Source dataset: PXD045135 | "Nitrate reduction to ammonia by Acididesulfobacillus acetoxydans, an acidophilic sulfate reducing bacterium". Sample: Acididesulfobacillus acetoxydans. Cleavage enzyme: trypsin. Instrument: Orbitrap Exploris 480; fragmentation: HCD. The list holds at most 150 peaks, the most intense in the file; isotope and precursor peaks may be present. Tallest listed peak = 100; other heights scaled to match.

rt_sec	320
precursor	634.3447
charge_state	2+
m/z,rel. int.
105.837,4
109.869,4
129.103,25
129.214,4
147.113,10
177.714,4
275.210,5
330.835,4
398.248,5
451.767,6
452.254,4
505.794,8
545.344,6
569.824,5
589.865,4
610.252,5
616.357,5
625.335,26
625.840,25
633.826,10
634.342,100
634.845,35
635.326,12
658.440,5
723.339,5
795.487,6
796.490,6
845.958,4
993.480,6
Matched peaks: y1-18 129.103 | y1 147.113 | y2 275.210 | y8^2 398.248 | y10^2 505.794 | y6 545.344 | y12^2 569.824 | precursor-18^2 625.335 | precursor-18^2+i 625.840 | precursor^2 634.342 | precursor^2+i 634.845 | b7 723.339 | y8 795.487 | y8+i 796.490 | b11 993.480
Best match: EGASQHLAAGAKK
Estimated confidence: near certain, 99%
Mods: none | Formula: C53H90N18O18 | Monoisotopic mass: 1266.6680 Da | Share of listed intensity explained: 78% | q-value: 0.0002 | Precursor neutral mass: 1266.675 Da